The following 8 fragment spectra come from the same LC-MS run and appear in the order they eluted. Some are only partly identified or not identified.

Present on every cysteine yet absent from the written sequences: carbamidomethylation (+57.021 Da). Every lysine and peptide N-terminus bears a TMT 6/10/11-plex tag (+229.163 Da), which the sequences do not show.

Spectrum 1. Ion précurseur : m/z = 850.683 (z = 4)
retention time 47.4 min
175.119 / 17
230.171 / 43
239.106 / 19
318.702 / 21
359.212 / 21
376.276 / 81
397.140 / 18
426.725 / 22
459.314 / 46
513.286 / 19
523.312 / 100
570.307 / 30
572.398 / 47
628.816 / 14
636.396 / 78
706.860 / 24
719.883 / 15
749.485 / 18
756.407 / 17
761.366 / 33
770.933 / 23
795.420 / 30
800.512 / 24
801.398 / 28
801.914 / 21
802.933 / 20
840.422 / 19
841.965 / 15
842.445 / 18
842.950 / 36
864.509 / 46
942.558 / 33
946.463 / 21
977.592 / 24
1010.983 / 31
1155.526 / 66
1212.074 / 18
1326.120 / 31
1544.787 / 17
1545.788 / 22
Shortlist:
  GPEGPQGPP[+15.9949]GHVGPP[+15.9949]GPDECEILDIIM[+15.9949]K, 0.65
  other, 0.35
Matched peaks:
175.119 / 17 "n/a"
230.171 / 43 "intact tag"
239.106 / 19 "n/a"
318.702 / 21 "y3(2+)"
359.212 / 21 "n/a"
376.276 / 81 "y1"
397.140 / 18 "n/a"
426.725 / 22 "n/a"
459.314 / 46 "y2-64"
513.286 / 19 "b3"
523.312 / 100 "y2"
570.307 / 30 "b4"
572.398 / 47 "y3-64"
628.816 / 14 "b11(2+)"
636.396 / 78 "y3"
706.860 / 24 "b13(2+)"
719.883 / 15 "n/a"
749.485 / 18 "y4"
756.407 / 17 "n/a"
761.366 / 33 "n/a"
770.933 / 23 "n/a"
795.420 / 30 "b6"
800.512 / 24 "y5-64"
801.398 / 28 "n/a"
801.914 / 21 "n/a"
802.933 / 20 "n/a"
840.422 / 19 "b16(2+)"
841.965 / 15 "n/a"
842.445 / 18 "n/a"
842.950 / 36 "n/a"
864.509 / 46 "y5"
942.558 / 33 "n/a"
946.463 / 21 "b18(2+)"
977.592 / 24 "y6"
1010.983 / 31 "b19(2+)"
1155.526 / 66 "b21(2+)"
1212.074 / 18 "n/a"
1326.120 / 31 "b24(2+)"
1544.787 / 17 "n/a"
1545.788 / 22 "n/a"

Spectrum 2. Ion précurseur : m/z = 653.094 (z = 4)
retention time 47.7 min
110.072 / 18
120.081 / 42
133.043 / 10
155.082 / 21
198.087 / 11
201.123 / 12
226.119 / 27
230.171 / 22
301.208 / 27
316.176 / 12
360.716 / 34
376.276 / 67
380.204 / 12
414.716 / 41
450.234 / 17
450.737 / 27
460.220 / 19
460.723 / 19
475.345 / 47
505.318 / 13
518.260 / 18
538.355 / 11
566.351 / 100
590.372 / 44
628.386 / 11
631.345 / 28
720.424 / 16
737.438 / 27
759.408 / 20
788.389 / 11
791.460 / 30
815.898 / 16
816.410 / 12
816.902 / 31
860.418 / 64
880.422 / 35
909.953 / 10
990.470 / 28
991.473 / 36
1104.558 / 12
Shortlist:
  APPAPGAVSGSSGEVDELFDVK + a sodium ion in place of a proton (+21.982 Da) (site open), 0.90
Matched peaks:
110.072 / 18 "n/a"
120.081 / 42 "imm(F)"
133.043 / 10 "n/a"
155.082 / 21 "internal PG"
198.087 / 11 "n/a"
201.123 / 12 "n/a"
226.119 / 27 "internal APG"
230.171 / 22 "intact tag"
301.208 / 27 "b1"
316.176 / 12 "n/a"
360.716 / 34 "n/a"
376.276 / 67 "y1"
380.204 / 12 "n/a"
414.716 / 41 "n/a"
450.234 / 17 "n/a"
450.737 / 27 "n/a"
460.220 / 19 "n/a"
460.723 / 19 "n/a"
475.345 / 47 "y2"
505.318 / 13 "n/a"
518.260 / 18 "n/a"
538.355 / 11 "a4"
566.351 / 100 "b4"
590.372 / 44 "y3"
628.386 / 11 "n/a"
631.345 / 28 "n/a"
720.424 / 16 "b6"
737.438 / 27 "y4"
759.408 / 20 "n/a"
788.389 / 11 "y12(2+)"
791.460 / 30 "b7"
815.898 / 16 "n/a"
816.410 / 12 "n/a"
816.902 / 31 "y13(2+)"
860.418 / 64 "y14(2+)"
880.422 / 35 "n/a"
909.953 / 10 "y15(2+)"
990.470 / 28 "n/a"
991.473 / 36 "n/a"
1104.558 / 12 "n/a"

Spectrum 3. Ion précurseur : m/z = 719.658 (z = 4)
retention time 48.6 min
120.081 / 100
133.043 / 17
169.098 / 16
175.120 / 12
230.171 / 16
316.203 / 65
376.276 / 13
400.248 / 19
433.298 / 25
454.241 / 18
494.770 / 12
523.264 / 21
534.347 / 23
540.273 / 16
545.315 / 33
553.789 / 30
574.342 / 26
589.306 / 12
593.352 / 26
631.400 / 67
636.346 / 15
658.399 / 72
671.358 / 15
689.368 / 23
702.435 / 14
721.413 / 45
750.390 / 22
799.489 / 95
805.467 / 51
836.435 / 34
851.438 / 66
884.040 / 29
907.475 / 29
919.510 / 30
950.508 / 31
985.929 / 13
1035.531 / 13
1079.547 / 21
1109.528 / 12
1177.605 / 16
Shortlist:
  AATESFASDPILYRPVAVALDT[-18.0106]K, 0.25
  AATESFASDPILYRPVAVALD[-18.0106]TK, 0.15
  other, 0.60
Matched peaks under the best match:
120.081 / 100 "imm(F)"
133.043 / 17 "n/a"
169.098 / 16 "n/a"
175.120 / 12 "n/a"
230.171 / 16 "intact tag"
316.203 / 65 "n/a"
376.276 / 13 "y1"
400.248 / 19 "n/a"
433.298 / 25 "n/a"
454.241 / 18 "n/a"
494.770 / 12 "n/a"
523.264 / 21 "n/a"
534.347 / 23 "n/a"
540.273 / 16 "n/a"
545.315 / 33 "n/a"
553.789 / 30 "n/a"
574.342 / 26 "y3"
589.306 / 12 "n/a"
593.352 / 26 "n/a"
631.400 / 67 "n/a"
636.346 / 15 "n/a"
658.399 / 72 "n/a"
671.358 / 15 "b5-18"
689.368 / 23 "b5"
702.435 / 14 "n/a"
721.413 / 45 "n/a"
750.390 / 22 "n/a"
799.489 / 95 "n/a"
805.467 / 51 "n/a"
836.435 / 34 "b6"
851.438 / 66 "n/a"
884.040 / 29 "y14(2+)"
907.475 / 29 "b7"
919.510 / 30 "n/a"
950.508 / 31 "n/a"
985.929 / 13 "n/a"
1035.531 / 13 "n/a"
1079.547 / 21 "n/a"
1109.528 / 12 "b9"
1177.605 / 16 "n/a"

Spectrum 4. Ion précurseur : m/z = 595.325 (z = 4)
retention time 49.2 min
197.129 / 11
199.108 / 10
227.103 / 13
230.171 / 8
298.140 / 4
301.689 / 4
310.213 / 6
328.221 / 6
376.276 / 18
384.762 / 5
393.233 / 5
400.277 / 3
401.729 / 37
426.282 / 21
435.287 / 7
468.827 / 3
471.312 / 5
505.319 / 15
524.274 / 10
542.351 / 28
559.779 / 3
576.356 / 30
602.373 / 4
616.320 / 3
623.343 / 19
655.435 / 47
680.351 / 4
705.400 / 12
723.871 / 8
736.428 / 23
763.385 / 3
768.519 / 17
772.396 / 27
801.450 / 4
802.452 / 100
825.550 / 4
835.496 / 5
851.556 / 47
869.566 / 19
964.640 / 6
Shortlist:
  YMVLVPSQLYTETPEK plus a sodium ion in place of a proton (+21.982 Da), site not determined, 0.90
Matched peaks:
197.129 / 11 "n/a"
199.108 / 10 "n/a"
227.103 / 13 "n/a"
230.171 / 8 "intact tag"
298.140 / 4 "n/a"
301.689 / 4 "y3(2+)"
310.213 / 6 "internal LVP"
328.221 / 6 "n/a"
376.276 / 18 "y1"
384.762 / 5 "n/a"
393.233 / 5 "b1"
400.277 / 3 "n/a"
401.729 / 37 "n/a"
426.282 / 21 "n/a"
435.287 / 7 "n/a"
468.827 / 3 "n/a"
471.312 / 5 "n/a"
505.319 / 15 "y2"
524.274 / 10 "b2"
542.351 / 28 "n/a"
559.779 / 3 "y7(2+)"
576.356 / 30 "n/a"
602.373 / 4 "y3"
616.320 / 3 "y8(2+)"
623.343 / 19 "b3"
655.435 / 47 "n/a"
680.351 / 4 "y9(2+)"
705.400 / 12 "n/a"
723.871 / 8 "y10(2+)"
736.428 / 23 "b4"
763.385 / 3 "y11-18(2+)"
768.519 / 17 "n/a"
772.396 / 27 "y11(2+)"
801.450 / 4 "n/a"
802.452 / 100 "n/a"
825.550 / 4 "n/a"
835.496 / 5 "b5"
851.556 / 47 "n/a"
869.566 / 19 "n/a"
964.640 / 6 "n/a"

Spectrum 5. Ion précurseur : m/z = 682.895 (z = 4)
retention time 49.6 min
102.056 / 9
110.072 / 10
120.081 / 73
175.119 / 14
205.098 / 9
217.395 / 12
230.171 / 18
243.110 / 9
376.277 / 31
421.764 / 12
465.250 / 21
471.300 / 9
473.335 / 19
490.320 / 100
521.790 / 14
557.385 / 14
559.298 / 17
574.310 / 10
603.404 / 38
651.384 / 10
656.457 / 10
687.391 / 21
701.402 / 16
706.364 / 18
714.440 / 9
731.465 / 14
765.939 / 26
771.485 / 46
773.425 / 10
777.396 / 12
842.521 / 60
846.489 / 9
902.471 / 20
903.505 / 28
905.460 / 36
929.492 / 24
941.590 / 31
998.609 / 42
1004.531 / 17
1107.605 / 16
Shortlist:
  QITEPSITVPSIGLSAEPLAPK with a sodium ion in place of a proton (+21.982 Da) (unlocalised), 0.40
  other, 0.60
Matched peaks:
102.056 / 9 "imm(E)"
110.072 / 10 "n/a"
120.081 / 73 "n/a"
175.119 / 14 "n/a"
205.098 / 9 "n/a"
217.395 / 12 "n/a"
230.171 / 18 "intact tag"
243.110 / 9 "n/a"
376.277 / 31 "y1"
421.764 / 12 "n/a"
465.250 / 21 "n/a"
471.300 / 9 "n/a"
473.335 / 19 "y2"
490.320 / 100 "n/a"
521.790 / 14 "n/a"
557.385 / 14 "n/a"
559.298 / 17 "n/a"
574.310 / 10 "n/a"
603.404 / 38 "n/a"
651.384 / 10 "n/a"
656.457 / 10 "n/a"
687.391 / 21 "n/a"
701.402 / 16 "b4"
706.364 / 18 "n/a"
714.440 / 9 "n/a"
731.465 / 14 "n/a"
765.939 / 26 "y13(2+)"
771.485 / 46 "n/a"
773.425 / 10 "n/a"
777.396 / 12 "n/a"
842.521 / 60 "n/a"
846.489 / 9 "n/a"
902.471 / 20 "n/a"
903.505 / 28 "n/a"
905.460 / 36 "n/a"
929.492 / 24 "n/a"
941.590 / 31 "n/a"
998.609 / 42 "n/a"
1004.531 / 17 "n/a"
1107.605 / 16 "n/a"

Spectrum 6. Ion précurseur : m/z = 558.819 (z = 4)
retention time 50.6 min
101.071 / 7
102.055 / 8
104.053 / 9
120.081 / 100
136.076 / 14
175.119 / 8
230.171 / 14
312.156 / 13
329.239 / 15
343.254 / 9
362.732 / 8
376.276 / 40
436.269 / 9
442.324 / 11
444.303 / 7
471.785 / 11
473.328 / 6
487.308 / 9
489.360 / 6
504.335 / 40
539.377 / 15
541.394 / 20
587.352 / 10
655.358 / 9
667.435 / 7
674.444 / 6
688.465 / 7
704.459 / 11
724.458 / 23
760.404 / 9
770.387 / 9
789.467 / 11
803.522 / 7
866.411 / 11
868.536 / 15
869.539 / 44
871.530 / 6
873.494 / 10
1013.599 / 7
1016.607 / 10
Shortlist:
  VPLQGFAALEGMN[+0.9840]GIQK, 0.98
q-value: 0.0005
Matched peaks:
101.071 / 7 "imm(Q)"
102.055 / 8 "imm(E)"
104.053 / 9 "imm(M)"
120.081 / 100 "imm(F)"
136.076 / 14 "n/a"
175.119 / 8 "n/a"
230.171 / 14 "intact tag"
312.156 / 13 "n/a"
329.239 / 15 "b1"
343.254 / 9 "n/a"
362.732 / 8 "n/a"
376.276 / 40 "y1"
436.269 / 9 "n/a"
442.324 / 11 "n/a"
444.303 / 7 "n/a"
471.785 / 11 "n/a"
473.328 / 6 "n/a"
487.308 / 9 "y2-17"
489.360 / 6 "n/a"
504.335 / 40 "y2"
539.377 / 15 "b3"
541.394 / 20 "n/a"
587.352 / 10 "n/a"
655.358 / 9 "n/a"
667.435 / 7 "b4"
674.444 / 6 "y4"
688.465 / 7 "n/a"
704.459 / 11 "n/a"
724.458 / 23 "b5"
760.404 / 9 "n/a"
770.387 / 9 "n/a"
789.467 / 11 "y5"
803.522 / 7 "n/a"
866.411 / 11 "n/a"
868.536 / 15 "n/a"
869.539 / 44 "n/a"
871.530 / 6 "b6"
873.494 / 10 "n/a"
1013.599 / 7 "b8"
1016.607 / 10 "n/a"

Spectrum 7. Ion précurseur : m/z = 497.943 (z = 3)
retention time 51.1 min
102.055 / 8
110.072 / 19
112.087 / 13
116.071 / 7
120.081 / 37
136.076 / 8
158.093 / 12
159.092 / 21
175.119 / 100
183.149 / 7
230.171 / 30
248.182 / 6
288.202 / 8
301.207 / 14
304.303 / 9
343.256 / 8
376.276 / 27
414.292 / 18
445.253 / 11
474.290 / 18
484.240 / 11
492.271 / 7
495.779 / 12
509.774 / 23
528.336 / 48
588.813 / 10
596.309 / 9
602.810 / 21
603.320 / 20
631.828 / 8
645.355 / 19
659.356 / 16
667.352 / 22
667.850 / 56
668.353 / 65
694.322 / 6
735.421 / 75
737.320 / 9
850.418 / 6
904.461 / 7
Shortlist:
  ALNPLEEWLR plus a sodium ion in place of a proton (+21.982 Da), site not determined, 0.90
Matched peaks:
102.055 / 8 "imm(E)"
110.072 / 19 "n/a"
112.087 / 13 "imm(R-17)"
116.071 / 7 "n/a"
120.081 / 37 "n/a"
136.076 / 8 "n/a"
158.093 / 12 "y1-17"
159.092 / 21 "imm(W)"
175.119 / 100 "y1"
183.149 / 7 "n/a"
230.171 / 30 "intact tag"
248.182 / 6 "n/a"
288.202 / 8 "y2"
301.207 / 14 "b1"
304.303 / 9 "n/a"
343.256 / 8 "n/a"
376.276 / 27 "n/a"
414.292 / 18 "b2"
445.253 / 11 "n/a"
474.290 / 18 "y3"
484.240 / 11 "n/a"
492.271 / 7 "p-17(3+)"
495.779 / 12 "n/a"
509.774 / 23 "n/a"
528.336 / 48 "b3"
588.813 / 10 "n/a"
596.309 / 9 "y9(2+)"
602.810 / 21 "n/a"
603.320 / 20 "y4"
631.828 / 8 "n/a"
645.355 / 19 "n/a"
659.356 / 16 "n/a"
667.352 / 22 "n/a"
667.850 / 56 "n/a"
668.353 / 65 "n/a"
694.322 / 6 "n/a"
735.421 / 75 "n/a"
737.320 / 9 "y5-17"
850.418 / 6 "y6-17"
904.461 / 7 "n/a"

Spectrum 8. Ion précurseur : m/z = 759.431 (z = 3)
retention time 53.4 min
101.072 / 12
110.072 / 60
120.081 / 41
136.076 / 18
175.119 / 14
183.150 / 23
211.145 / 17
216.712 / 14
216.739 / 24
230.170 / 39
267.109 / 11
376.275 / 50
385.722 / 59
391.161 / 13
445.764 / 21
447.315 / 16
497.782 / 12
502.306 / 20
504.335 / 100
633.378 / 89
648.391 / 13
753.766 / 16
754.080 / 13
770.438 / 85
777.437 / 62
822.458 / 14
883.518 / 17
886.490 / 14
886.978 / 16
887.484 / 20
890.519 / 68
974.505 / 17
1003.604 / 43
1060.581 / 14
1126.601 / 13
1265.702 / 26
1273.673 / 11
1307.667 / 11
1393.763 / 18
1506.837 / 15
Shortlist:
  AYALELLFDQLHEGAK, 0.99
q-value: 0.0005
Protein's organism: Rattus norvegicus
Matched peaks:
101.072 / 12 "imm(Q)"
110.072 / 60 "imm(H)"
120.081 / 41 "imm(F)"
136.076 / 18 "imm(Y)"
175.119 / 14 "n/a"
183.150 / 23 "n/a"
211.145 / 17 "n/a"
216.712 / 14 "n/a"
216.739 / 24 "n/a"
230.170 / 39 "intact tag"
267.109 / 11 "internal HE"
376.275 / 50 "y1"
385.722 / 59 "y5(2+)"
391.161 / 13 "internal FDQ"
445.764 / 21 "n/a"
447.315 / 16 "y2"
497.782 / 12 "y7-17(2+)"
502.306 / 20 "n/a"
504.335 / 100 "y3"
633.378 / 89 "y4"
648.391 / 13 "b4"
753.766 / 16 "n/a"
754.080 / 13 "n/a"
770.438 / 85 "y5"
777.437 / 62 "b5"
822.458 / 14 "b12(2+)"
883.518 / 17 "y6"
886.490 / 14 "n/a"
886.978 / 16 "b13(2+)"
887.484 / 20 "b13(2+) M+1"
890.519 / 68 "b6"
974.505 / 17 "n/a"
1003.604 / 43 "b7"
1060.581 / 14 "n/a"
1126.601 / 13 "y8"
1265.702 / 26 "b9"
1273.673 / 11 "y9"
1307.667 / 11 "n/a"
1393.763 / 18 "b10"
1506.837 / 15 "b11"

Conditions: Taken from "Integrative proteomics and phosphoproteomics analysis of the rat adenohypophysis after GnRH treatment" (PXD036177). The sample originates from Rattus norvegicus. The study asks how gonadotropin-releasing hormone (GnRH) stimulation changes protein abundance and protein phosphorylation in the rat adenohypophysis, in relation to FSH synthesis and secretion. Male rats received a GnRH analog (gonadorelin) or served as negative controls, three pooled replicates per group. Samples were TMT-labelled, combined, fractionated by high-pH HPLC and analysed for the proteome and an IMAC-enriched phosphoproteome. Sample conditions: material: adenohypophysis; multiplexed conditions: negative control and GnRH (gonadorelin) treated. Protease for the digest: trypsin. The measurements used Q Exactive HF as the mass spectrometer and HCD for fragmentation.